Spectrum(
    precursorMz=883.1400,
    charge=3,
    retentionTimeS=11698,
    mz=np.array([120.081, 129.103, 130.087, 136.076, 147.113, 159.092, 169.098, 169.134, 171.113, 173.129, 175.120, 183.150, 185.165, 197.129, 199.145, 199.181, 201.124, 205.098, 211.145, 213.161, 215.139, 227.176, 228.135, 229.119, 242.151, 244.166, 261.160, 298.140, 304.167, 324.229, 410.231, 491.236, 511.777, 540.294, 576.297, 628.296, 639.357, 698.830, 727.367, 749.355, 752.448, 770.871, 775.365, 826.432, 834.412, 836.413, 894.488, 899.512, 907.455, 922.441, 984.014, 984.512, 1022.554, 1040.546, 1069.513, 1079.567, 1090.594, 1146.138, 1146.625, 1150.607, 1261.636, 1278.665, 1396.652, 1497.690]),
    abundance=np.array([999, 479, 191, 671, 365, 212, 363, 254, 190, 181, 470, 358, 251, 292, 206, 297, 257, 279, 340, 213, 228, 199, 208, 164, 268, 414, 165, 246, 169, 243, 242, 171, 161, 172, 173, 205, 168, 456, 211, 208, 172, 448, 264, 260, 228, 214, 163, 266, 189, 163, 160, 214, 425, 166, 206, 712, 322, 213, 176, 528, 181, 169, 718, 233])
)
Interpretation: [Acetyl]-VSEPLLWELFLQAGPVVNTHMPK
Confidence: 99%
Mods: acetylation on the N-terminus | Bond coverage: 9 of 22 | From protein: Splicing factor 3B subunit 4 (SF3B4, Q15427) | Neutral mass: 2646.398 Da | Residues the ladder does not order: V1-S2, E3-L6, W7-L11, P15-V16, V17-M21
Ion assignments: 120.081 = imm. F | 129.103 = y1-H2O | 130.087 = y1-NH3 | 147.113 = y1 | 159.092 = imm. W | 201.124 = a2 | 229.119 = b2 | 244.166 = y2 | 324.229 = internal-PLL | 511.777 = y9++ | 540.294 = y10++ | 826.432 = y7 | 984.014 = y17++ | 984.512 = y17++ iso1 | 1022.554 = y9 | 1079.567 = y10 | 1150.607 = y11 | 1261.636 = y12-NH3 | 1278.665 = y12

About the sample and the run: The sample was taken from Homo sapiens. Sample conditions: run type: fraction series; strain: HEK293; material: cells; dose: 250 µg peptide; fraction: 05. Proteolysis: trypsin. Ion dissociation was performed by HCD.